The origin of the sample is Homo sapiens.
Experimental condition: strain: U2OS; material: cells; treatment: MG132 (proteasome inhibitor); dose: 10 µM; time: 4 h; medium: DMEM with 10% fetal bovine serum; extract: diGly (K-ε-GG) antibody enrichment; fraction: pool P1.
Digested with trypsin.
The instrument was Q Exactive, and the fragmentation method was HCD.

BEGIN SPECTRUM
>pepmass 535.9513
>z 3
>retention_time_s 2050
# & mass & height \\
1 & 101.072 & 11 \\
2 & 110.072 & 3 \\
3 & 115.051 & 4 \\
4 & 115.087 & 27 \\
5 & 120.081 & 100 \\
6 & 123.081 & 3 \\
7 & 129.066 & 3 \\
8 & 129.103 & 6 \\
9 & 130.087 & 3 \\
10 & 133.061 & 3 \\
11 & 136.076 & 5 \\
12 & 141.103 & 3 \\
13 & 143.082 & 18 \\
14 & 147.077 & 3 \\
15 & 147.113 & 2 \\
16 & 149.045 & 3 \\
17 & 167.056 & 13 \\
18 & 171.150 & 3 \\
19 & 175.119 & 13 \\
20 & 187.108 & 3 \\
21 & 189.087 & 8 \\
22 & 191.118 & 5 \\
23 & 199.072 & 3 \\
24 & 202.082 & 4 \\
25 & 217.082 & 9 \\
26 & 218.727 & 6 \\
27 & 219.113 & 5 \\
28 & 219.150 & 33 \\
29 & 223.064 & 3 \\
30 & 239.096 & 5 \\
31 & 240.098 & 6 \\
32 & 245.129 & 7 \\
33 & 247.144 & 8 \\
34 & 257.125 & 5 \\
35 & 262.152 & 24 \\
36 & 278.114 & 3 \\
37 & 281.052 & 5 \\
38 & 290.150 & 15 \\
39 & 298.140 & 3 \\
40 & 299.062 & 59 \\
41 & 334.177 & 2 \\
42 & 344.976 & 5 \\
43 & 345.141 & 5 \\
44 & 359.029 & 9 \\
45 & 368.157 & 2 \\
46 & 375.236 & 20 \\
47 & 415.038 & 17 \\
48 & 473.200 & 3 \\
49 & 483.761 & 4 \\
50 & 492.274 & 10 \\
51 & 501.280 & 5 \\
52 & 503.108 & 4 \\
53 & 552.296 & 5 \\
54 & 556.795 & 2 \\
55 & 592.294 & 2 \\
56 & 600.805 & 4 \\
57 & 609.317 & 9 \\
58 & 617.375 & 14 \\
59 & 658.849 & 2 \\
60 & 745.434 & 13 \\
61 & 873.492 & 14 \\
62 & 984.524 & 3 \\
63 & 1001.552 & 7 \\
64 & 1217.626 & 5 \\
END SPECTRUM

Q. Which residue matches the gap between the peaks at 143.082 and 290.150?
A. The residue mass of phenylalanine (F) is 147.068, which matches the gap of 147.068.

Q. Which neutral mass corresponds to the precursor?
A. Taking the proton mass 1.00728 off the m/z and then multiplying by 3 gives 1604.832 Da.

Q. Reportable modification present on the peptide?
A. Affirmative: a diglycine remnant of ubiquitin on K10.

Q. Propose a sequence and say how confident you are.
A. {"AAFVSEQQQK[GG]LSR": "99%"}

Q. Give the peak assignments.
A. 175.119 -> y1 +R, 262.152 -> y2 +S, 375.236 -> y3 +L, 617.375 -> y4 +K[GG], 745.434 -> y5 +Q, 873.492 -> y6 +Q, 1001.552 -> y7 +Q, 501.280 -> y7^2, 1217.626 -> y9 +SE, 609.317 -> y9^2, 658.849 -> y10^2 +V, 143.082 -> b2 +AA, 290.150 -> b3 +F, 984.524 -> y7-NH3, 492.274 -> y7-H2O^2, 556.795 -> y8-H2O^2, 600.805 -> y9-NH3^2, 115.087 -> a2, 187.108 -> VS internal, 189.087 -> SE-CO internal, 191.118 -> AF-CO internal, 199.072 -> SE-H2O internal, 217.082 -> SE internal, 219.113 -> AF internal, 219.150 -> FV-CO internal, 247.144 -> FV internal, 257.125 -> QQ internal, 334.177 -> FVS internal, 345.141 -> SEQ internal, 473.200 -> SEQQ internal, 101.072 -> Q immonium, 120.081 -> F immonium

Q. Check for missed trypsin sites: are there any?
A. No, none.